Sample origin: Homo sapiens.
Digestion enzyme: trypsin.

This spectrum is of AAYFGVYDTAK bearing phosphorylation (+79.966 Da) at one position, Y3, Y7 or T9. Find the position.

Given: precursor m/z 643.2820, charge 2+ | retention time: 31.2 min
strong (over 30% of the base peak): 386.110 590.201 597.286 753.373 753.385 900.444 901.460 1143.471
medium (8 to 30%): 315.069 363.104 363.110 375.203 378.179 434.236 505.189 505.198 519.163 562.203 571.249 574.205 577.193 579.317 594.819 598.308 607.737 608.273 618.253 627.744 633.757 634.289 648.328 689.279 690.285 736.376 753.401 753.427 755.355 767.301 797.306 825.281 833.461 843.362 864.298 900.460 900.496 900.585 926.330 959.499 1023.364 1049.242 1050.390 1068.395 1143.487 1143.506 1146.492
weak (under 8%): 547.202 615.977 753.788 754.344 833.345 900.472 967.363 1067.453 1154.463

The site is Y3, and the peptide is written AAY(+79.97)FGVYDTAK. Putting the modification on Y3 matches b3 at 386.110, y5 at 597.286 and y8 at 900.444; putting it on Y7 does not. With the modification on Y3 there is a fit to b3 at 386.110, y5 at 597.286 and y8 at 900.444; with it on T9 there is not.

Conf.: 0.99
Annotation: y8 900.444, y5 597.286, b3 386.110, y7 753.373, y9 1143.471, b5 590.201, internal-AY(+79.97)FG 519.163, b6 689.279, b9 1068.395, a5 562.203, b9-H2O 1050.390, b8 967.363